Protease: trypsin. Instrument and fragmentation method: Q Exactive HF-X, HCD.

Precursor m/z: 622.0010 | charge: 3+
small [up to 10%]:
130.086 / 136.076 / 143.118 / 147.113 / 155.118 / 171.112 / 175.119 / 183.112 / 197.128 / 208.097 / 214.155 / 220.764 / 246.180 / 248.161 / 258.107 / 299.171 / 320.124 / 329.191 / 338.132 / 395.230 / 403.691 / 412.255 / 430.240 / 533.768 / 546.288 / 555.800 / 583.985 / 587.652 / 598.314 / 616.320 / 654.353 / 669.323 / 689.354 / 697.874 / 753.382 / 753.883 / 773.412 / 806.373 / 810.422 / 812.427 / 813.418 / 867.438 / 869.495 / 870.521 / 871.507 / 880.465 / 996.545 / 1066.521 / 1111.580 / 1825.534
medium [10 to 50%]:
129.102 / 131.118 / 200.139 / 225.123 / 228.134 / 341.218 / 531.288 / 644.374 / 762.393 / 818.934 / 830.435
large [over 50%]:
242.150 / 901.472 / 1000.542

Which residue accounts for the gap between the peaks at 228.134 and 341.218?
Here the gap is 113.084, a match for leucine or isoleucine (L/I) with its residue mass of 113.084.

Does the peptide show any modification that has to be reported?
Modifications to report: none.

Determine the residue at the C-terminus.
That is lysine (K).

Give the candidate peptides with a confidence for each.
NLLESLKGNRTENFTK [99%]

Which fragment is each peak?
200.139  a2
341.218  b3
818.934  y14++
228.134  b2
762.393  y13++
129.102  y1-H2O
147.113  y1
697.874  y12++
130.086  y1-NH3
753.883  y13-NH3++
810.422  y14-NH3++
248.161  y2
689.354  y12-NH3++
753.382  y13-H2O++
583.985  y15+++
1066.521  y9
654.353  y11++
616.320  p-NH3+++
395.230  y3
533.768  y9++